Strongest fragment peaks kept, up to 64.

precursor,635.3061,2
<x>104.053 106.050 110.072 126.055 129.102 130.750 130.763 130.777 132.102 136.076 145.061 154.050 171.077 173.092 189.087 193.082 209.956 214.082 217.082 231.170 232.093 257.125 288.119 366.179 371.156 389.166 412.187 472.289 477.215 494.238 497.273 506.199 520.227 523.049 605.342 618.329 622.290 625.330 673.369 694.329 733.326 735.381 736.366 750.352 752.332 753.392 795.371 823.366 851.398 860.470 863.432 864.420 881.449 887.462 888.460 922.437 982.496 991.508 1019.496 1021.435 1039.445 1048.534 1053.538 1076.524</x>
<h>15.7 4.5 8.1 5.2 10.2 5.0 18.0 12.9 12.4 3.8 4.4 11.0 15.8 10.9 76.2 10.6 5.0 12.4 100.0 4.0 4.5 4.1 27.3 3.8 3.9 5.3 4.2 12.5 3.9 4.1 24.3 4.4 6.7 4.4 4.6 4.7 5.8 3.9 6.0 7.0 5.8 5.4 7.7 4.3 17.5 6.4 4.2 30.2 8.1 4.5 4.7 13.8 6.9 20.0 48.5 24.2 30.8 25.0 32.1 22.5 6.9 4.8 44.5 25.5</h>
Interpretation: SEATQQQHEVL
Confidence: secure, 99%
Modified residues: none
Mass error: -1.6 ppm
Bonds covered: 8 of 10
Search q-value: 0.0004
Taxon: Homo sapiens
Observed mass: 1268.598 Da
Fragment matches:
  110.072 immonium H
  132.102 y1
  173.092 int(AT)
  189.087 a2
  217.082 b2
  231.170 y2
  257.125 int(QQ)
  288.119 b3
  366.179 int(HEV)
  371.156 b4-18
  389.166 b4
  494.238 int(QHEV)
  497.273 y4
  520.227 b9(2+)
  625.330 y5
  735.381 y6-18
  736.366 y6-17
  753.392 y6
  863.432 y7-18
  864.420 y7-17
  881.449 y7
  982.496 y8
  1021.435 b9-18
  1039.445 b9
  1053.538 y9

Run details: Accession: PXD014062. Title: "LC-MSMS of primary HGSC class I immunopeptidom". The sample was taken from Homo sapiens. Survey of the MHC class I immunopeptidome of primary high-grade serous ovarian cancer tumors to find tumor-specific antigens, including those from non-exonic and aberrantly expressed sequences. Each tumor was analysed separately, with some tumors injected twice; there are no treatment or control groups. Note that the peptides were measured with no protease digestion. MS instrument: Q Exactive HF.